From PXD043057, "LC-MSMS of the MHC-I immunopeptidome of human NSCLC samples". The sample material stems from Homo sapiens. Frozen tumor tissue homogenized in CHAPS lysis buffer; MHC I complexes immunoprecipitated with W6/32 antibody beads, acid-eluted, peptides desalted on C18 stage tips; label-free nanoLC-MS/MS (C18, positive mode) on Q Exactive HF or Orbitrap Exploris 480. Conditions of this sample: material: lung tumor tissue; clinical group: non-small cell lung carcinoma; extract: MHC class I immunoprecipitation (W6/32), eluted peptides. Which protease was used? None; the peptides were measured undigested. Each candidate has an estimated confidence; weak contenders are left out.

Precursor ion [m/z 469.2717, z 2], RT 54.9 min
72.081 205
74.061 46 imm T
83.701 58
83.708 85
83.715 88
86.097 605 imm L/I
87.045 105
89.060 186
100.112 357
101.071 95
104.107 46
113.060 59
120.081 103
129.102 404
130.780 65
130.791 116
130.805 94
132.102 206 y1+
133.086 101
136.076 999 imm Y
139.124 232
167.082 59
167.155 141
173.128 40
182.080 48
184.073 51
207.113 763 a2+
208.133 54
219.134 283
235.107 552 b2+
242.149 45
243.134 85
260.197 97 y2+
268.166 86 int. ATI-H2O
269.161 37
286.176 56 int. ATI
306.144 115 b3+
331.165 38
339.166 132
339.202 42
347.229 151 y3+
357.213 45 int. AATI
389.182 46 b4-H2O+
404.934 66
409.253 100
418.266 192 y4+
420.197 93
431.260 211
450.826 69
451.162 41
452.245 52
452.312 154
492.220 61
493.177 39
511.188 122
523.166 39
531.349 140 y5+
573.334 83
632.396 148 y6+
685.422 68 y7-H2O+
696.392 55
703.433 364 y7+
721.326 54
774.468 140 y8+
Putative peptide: YAATIASKL (prob. 99%)
Modifications: none; Backbone bonds with an ion: 8 of 8; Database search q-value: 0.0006; Precursor neutral mass: 936.529 Da